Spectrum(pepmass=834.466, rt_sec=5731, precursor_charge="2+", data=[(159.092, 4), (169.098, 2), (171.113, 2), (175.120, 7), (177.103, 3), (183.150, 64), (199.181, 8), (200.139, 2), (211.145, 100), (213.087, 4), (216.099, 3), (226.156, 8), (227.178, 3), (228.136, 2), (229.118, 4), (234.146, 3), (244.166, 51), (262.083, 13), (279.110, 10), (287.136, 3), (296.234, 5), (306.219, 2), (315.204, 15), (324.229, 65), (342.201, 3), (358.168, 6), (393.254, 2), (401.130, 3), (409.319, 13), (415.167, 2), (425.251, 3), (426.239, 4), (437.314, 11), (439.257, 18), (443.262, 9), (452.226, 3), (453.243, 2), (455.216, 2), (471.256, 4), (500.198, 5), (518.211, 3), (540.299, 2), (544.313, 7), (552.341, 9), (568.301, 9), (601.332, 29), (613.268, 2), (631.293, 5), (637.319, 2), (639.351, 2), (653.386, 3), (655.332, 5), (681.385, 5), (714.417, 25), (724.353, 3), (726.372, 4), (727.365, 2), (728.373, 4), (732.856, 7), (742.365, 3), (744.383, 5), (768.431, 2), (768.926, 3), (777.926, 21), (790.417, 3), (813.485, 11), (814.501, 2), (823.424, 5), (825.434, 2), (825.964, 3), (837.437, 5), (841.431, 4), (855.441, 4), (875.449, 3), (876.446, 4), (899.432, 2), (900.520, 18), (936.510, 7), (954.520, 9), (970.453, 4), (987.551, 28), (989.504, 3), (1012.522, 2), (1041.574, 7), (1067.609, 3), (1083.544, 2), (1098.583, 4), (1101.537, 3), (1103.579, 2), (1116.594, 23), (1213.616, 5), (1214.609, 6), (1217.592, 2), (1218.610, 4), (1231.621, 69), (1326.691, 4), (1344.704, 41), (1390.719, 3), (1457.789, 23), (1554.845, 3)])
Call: LPLIDESSVLGTQAPK
Confidence in the match: almost certain
Formula: C74H126N18O25; Monoisotopic mass: 1666.9142 Da; Matched intensity: 80%; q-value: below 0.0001; From protein: BAG family molecular chaperone regulator 2 (A0A8R2R834); Organism: Bombyx mori; Precursor neutral mass: 1666.917 Da; Order not fixed by the main ion series: P15-K16
Fragment matches: 244.17 -> y2; 315.20 -> y3; 443.26 -> y4; 544.31 -> y5; 601.33 -> y6; 714.42 -> y7; 813.49 -> y8; 900.52 -> y9; 987.55 -> y10; 1116.59 -> y11; 1231.62 -> y12; 1344.70 -> y13; 1457.79 -> y14; 1554.85 -> y15; 777.93 -> y15++; 211.15 -> b2; 324.23 -> b3; 437.31 -> b4; 552.34 -> b5; 681.39 -> b6; 855.44 -> b8; 954.52 -> b9; 1067.61 -> b10; 226.16 -> y2-H2O; 425.25 -> y4-H2O; 426.24 -> y4-NH3; 1098.58 -> y11-H2O; 1213.62 -> y12-H2O; 1326.69 -> y13-H2O; 768.93 -> y15-H2O++; 306.22 -> b3-H2O; 837.44 -> b8-H2O; 936.51 -> b9-H2O; 183.15 -> a2; 296.23 -> a3; 409.32 -> a4; 653.39 -> a6; 169.10 -> internal-AP; 171.11 -> internal-LG; 199.18 -> internal-LI-CO; 227.18 -> internal-LI; 229.12 -> internal-ID; 287.14 -> internal-GTQ; 342.20 -> internal-LID; 439.26 -> internal-PLID; 568.30 -> internal-PLIDE; 655.33 -> internal-PLIDES; 1214.61 -> y12-H2O iso1

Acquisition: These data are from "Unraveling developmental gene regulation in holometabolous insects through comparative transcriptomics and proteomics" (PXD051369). The sample was sourced from Bombyx mori. Sample details: material: whole animal; time: pupa, day 3 post-pupation; stage: pupa. enzyme=trypsin. The peptide ions were fragmented by HCD; the mass spectrometer was Orbitrap Exploris 480.